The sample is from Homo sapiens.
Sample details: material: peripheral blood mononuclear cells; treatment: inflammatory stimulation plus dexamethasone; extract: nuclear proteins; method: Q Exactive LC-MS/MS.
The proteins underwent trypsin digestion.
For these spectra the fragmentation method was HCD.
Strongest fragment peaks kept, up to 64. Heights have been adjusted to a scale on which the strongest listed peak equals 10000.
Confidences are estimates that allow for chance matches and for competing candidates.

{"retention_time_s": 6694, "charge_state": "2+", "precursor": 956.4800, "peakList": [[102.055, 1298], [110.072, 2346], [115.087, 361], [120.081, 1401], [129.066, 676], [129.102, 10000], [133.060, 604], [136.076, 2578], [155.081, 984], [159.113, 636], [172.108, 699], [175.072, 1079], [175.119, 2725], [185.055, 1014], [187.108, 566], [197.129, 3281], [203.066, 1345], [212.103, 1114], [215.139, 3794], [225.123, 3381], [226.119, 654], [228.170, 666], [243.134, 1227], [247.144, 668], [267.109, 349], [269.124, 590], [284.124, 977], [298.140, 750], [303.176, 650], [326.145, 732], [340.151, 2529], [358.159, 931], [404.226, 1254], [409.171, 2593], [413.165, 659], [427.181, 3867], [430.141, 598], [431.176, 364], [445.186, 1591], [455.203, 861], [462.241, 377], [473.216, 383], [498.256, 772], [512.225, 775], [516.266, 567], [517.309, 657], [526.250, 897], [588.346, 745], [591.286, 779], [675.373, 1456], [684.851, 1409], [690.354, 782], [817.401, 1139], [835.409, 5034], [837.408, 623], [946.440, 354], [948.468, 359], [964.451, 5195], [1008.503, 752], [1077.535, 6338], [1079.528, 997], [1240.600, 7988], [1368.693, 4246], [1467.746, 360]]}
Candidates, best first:
#1 EIDSVKYLEC(+57.02)SALTQR - secure
Precursor error: +2.4 ppm | Intensity explained: 64% | Bond coverage: 14 of 15 | Protein: Ras-related C3 botulinum toxin substrate 2 (RAC2, P15153) | Protein positions: 148-163 | Residues the ladder does not order: E1-I2
Peak annotations:
y10: 1240.600
b9: 1077.535
y8: 964.451
b7: 835.409
y11: 1368.693
b4-18: 427.181
a2: 215.139
b2-18: 225.123
y1: 175.119
Imm-Y: 136.076
b3-18: 340.151
b4: 445.186
y6: 675.373
y11^2: 684.851
int(DS): 203.066
a1: 102.055
y3: 404.226
b2: 243.134
b7-18: 817.401
int(DS-28): 175.072
int(DS-18): 185.055
b3: 358.159
b5-18: 526.250
y5: 588.346
int(VK): 228.170
y4: 517.309
y2: 303.176
int(SV-28): 159.113
int(SV): 187.108
y12: 1467.746
y8-18: 946.440